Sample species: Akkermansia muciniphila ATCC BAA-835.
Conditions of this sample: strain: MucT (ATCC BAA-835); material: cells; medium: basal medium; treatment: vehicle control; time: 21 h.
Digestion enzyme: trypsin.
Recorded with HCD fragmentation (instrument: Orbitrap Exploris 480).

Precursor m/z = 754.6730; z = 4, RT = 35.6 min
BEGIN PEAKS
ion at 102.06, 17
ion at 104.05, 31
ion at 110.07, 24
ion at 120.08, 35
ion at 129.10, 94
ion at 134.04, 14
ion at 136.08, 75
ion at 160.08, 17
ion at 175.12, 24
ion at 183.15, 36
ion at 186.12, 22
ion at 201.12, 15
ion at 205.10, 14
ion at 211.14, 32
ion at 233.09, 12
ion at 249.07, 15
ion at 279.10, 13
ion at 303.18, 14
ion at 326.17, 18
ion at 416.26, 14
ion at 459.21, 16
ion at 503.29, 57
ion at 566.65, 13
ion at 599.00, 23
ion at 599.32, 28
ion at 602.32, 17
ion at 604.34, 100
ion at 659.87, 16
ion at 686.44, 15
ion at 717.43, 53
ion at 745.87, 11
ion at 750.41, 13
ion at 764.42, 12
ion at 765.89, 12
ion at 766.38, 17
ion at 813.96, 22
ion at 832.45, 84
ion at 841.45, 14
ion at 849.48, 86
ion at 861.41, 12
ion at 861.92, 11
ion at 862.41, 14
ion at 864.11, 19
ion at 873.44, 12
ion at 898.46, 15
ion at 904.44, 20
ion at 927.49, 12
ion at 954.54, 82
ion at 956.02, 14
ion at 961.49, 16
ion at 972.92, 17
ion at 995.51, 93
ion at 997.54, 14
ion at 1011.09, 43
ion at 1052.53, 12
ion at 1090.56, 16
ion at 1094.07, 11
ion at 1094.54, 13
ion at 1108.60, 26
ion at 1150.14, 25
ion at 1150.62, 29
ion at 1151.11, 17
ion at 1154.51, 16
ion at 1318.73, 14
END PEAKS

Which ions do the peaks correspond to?
y1+ at 175.12 | y2+ at 303.18 | y3+ at 416.26 | y4+ at 503.29 | y5+ at 604.34 | y6+ at 717.43 | y7+ at 832.45 | y8+ at 995.51 | y9+ at 1108.60 | y11+ at 1318.73 | y11++ at 659.87 | b2+ at 186.12 | b15++ at 764.42 | b16++ at 813.96 | b17++ at 849.48 | b17+++ at 566.65 | b18+++ at 599.00 | b19++ at 954.54 | b20++ at 1011.09 | b22++ at 1150.14 | b3-H2O++ at 120.08 | internal PL-CO at 183.15 | internal TV at 201.12 | internal PL at 211.14 | internal YD at 279.10 | internal VTEE at 459.21 | internal PLLYD at 602.32 | immonium E at 102.06 | immonium Y at 136.08

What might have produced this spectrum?
GKAGTVTEEKKPVTTVAPLLYDLTSLQR (confident)

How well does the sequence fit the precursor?
Theoretical m/z 754.6736; mass error -0.8 ppm.

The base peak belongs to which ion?
m/z 604.34 = y5+; the last 5 residues (TSLQR), charge 1+.